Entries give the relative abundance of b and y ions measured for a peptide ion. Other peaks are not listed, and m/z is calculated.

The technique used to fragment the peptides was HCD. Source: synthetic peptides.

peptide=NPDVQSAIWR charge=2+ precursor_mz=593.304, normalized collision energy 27
1071.558, 2 <y9>; 974.505, 31 <y8>; 859.478, 46 <y7>; 825.410, 2 <b8>; 760.410, 88 <y6>;
712.326, 2 <b7>; 641.289, 2 <b6>; 632.352, 60 <y5>; 554.257, 6 <b5>; 545.319, 19 <y4>;
536.283, 100 <y9(2+)>; 474.282, 17 <y3>; 430.243, 2 <y7(2+)>; 426.198, 21 <b4>; 380.709, 3 <y6(2+)>;
361.198, 24 <y2>; 327.130, 12 <b3>; 212.103, 32 <b2>; 175.119, 9 <y1>

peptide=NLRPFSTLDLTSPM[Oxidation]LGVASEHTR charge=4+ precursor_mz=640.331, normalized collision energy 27
1213.599, 5 <y11>; 1157.631, 3 <b10>; 1044.547, 37 <b9>; 969.511, 11 <y9>; 929.520, 11 <b8>;
871.941, 6 <y16(2+)>; 856.427, 21 <y8>; 851.945, 2 <b15(2+)>; 816.436, 37 <b7>; 815.399, 33 <y15(2+)>;
799.406, 12 <y7>; 757.885, 17 <y14(2+)>; 715.389, 10 <b6>; 701.343, 48 <y13(2+)>; 700.337, 20 <y6>;
650.819, 38 <y12(2+)>; 629.843, 8 <b11(2+)>; 629.300, 9 <y5>; 628.357, 8 <b5>; 607.303, 100 <y11(2+)>;
579.319, 9 <b10(2+)>; 558.777, 5 <y10(2+)>; 542.268, 1 <y4>; 522.777, 17 <b9(2+)>; 505.593, 1 <y14(3+)>;
485.259, 2 <y9(2+)>; 465.264, 2 <b8(2+)>; 434.215, 4 <y12(3+)>; 428.717, 1 <y8(2+)>; 413.226, 5 <y3>;
405.205, 13 <y11(3+)>; 384.235, 7 <b3>; 350.672, 1 <y6(2+)>; 276.167, 2 <y2>; 228.134, 4 <b2>;
175.119, 3 <y1>

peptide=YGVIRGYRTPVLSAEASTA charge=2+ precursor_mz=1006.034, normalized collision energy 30
961.510, 25 <b18(2+)>; 924.502, 12 <y18(2+)>; 910.986, 12 <b17(2+)>; 867.470, 12 <b16(2+)>; 831.952, 100 <b15(2+)>;
688.396, 12 <b12(2+)>; 631.854, 12 <b11(2+)>; 589.346, 38 <b5>; 320.160, 50 <b3>; 221.092, 38 <b2>;
191.103, 38 <y2>

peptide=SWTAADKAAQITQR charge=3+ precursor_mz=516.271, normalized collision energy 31
1101.601, 3 <y10>; 1030.564, 5 <y9>; 915.537, 5 <y8>; 787.442, 33 <y7>; 716.405, 25 <y6>;
645.368, 12 <y5>; 637.347, 100 <y12(2+)>; 586.823, 33 <y11(2+)>; 551.304, 24 <y10(2+)>; 517.309, 11 <y4>;
515.786, 14 <y9(2+)>; 458.272, 10 <y8(2+)>; 404.225, 13 <y3>; 375.166, 3 <b3>; 303.178, 3 <y2>;
274.119, 34 <b2>; 175.119, 6 <y1>

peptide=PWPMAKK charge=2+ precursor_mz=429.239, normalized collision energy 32
760.417, 11 <y6>; 583.270, 2 <b5>; 574.338, 100 <y5>; 477.285, 6 <y4>; 346.245, 16 <y3>;
287.673, 4 <y5(2+)>; 284.139, 43 <b2>; 275.208, 12 <y2>; 147.113, 12 <y1>

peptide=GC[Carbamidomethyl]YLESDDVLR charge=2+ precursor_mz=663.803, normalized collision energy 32
1109.547, 54 <y9>; 946.484, 72 <y8>; 833.400, 100 <y7>; 704.357, 68 <y6>; 623.249, 1 <b5>;
617.325, 14 <y5>; 502.298, 21 <y4>; 494.207, 3 <b4>; 387.271, 22 <y3>; 381.123, 39 <b3>;
288.203, 8 <y2>; 218.059, 90 <b2>; 175.119, 18 <y1>

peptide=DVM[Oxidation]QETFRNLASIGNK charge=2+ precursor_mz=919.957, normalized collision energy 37
1692.801, 5 <b15>; 1521.737, 5 <b13>; 1477.776, 14 <y13>; 1408.653, 11 <b12>; 1349.717, 17 <y12>;
1321.620, 9 <b11>; 1220.675, 15 <y11>; 1137.499, 10 <b9>; 1119.627, 8 <y10>; 972.559, 7 <y9>;
625.795, 6 <b10(2+)>; 619.239, 5 <b5>; 589.330, 16 <y6>; 569.253, 7 <b9(2+)>; 518.293, 30 <y5>;
431.261, 27 <y4>; 362.138, 21 <b3>; 318.177, 100 <y3>; 261.156, 48 <y2>; 215.103, 49 <b2>;
147.113, 62 <y1>

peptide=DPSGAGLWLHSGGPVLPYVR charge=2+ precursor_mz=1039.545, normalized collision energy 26
1544.786, 12 <b16>; 1480.806, 13 <y13>; 1431.702, 3 <b15>; 1294.727, 18 <y12>; 1181.643, 35 <y11>;
1121.537, 6 <b11>; 1044.584, 28 <y10>; 1034.505, 12 <b10>; 982.031, 100 <y19(2+)>; 957.552, 16 <y9>;
933.505, 10 <y18(2+)>; 900.530, 7 <y8>; 897.446, 14 <b9>; 889.989, 9 <y17(2+)>; 843.509, 2 <y7>;
825.959, 7 <y15(2+)>; 797.449, 5 <y14(2+)>; 784.362, 11 <b8>; 740.907, 7 <y13(2+)>; 647.388, 8 <y5>;
598.283, 16 <b7>; 591.325, 2 <y11(2+)>; 534.303, 31 <y4>; 485.199, 2 <b6>; 274.187, 2 <y2>;
175.119, 9 <y1>

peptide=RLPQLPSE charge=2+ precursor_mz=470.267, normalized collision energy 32
792.473, 7 <b7>; 608.388, 100 <b5>; 495.304, 67 <b4>; 445.229, 5 <y4>; 353.224, 2 <b6(2+)>;
332.145, 63 <y3>; 270.192, 12 <b2>; 248.156, 3 <b4(2+)>; 235.092, 22 <y2>; 148.060, 12 <y1>

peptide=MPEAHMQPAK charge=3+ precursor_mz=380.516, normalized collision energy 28
911.440, 10 <y8>; 825.338, 1 <b7>; 782.398, 21 <y7>; 711.361, 12 <y6>; 574.302, 16 <y5>;
566.239, 10 <b5>; 504.750, 100 <y9(2+)>; 456.224, 12 <y8(2+)>; 443.261, 4 <y4>; 413.173, 3 <b7(2+)>;
391.703, 16 <y7(2+)>; 356.184, 11 <y6(2+)>; 315.203, 40 <y3>; 287.655, 1 <y5(2+)>; 283.623, 1 <b5(2+)>;
229.101, 1 <b2>; 218.150, 7 <y2>; 147.113, 20 <y1>

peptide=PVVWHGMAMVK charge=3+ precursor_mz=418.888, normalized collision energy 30
1009.475, 13 <b9>; 959.459, 26 <y8>; 878.434, 39 <b8>; 807.397, 13 <b7>; 773.380, 71 <y7>;
676.357, 6 <b6>; 636.321, 100 <y6>; 619.335, 7 <b5>; 579.299, 40 <y5>; 529.767, 30 <y9(2+)>;
480.233, 55 <y8(2+)>; 448.259, 20 <y4>; 439.721, 73 <b8(2+)>; 404.202, 32 <b7(2+)>; 387.193, 83 <y7(2+)>;
377.222, 14 <y3>; 338.682, 37 <b6(2+)>; 310.171, 20 <b5(2+)>; 246.181, 31 <y2>; 197.128, 44 <b2>;
147.113, 78 <y1>